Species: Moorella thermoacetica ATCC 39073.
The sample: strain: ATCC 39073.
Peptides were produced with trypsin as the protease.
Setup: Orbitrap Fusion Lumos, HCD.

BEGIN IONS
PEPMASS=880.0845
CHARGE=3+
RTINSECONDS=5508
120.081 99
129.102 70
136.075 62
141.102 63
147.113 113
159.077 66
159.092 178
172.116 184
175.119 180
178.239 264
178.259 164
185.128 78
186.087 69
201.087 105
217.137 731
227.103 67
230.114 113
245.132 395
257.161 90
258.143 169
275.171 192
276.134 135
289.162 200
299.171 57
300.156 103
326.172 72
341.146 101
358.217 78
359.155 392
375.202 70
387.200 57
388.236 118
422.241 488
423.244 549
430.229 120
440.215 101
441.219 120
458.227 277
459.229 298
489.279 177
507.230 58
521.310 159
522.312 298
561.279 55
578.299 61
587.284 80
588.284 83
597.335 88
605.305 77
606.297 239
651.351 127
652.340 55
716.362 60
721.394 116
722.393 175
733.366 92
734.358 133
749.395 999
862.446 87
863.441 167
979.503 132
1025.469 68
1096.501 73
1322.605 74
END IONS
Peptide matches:
1. AFIQAGAGIVADSDPEAEYEETLNK (confidence 90%)
Mods: none; Elemental formula: C115H176N28O43; Calculated monoisotopic mass: 2637.2446 Da; Precursor error: -4.9 ppm; Backbone bonds with an ion: 6 of 24; Measured neutral mass: 2637.232 Da; Order not shown by the fragments: A1-G8, I9-D14, P15-E16, E18-Y19, E20-N24
Peak assignments: 120.081 [imm F], 129.102 [y1-H2O+], 136.075 [imm Y], 147.113 [y1+], 440.215 [y7-NH3++], 716.362 [b8+], 733.366 [y6+], 1025.469 [y8+], 1096.501 [y9+], 1322.605 [y11+]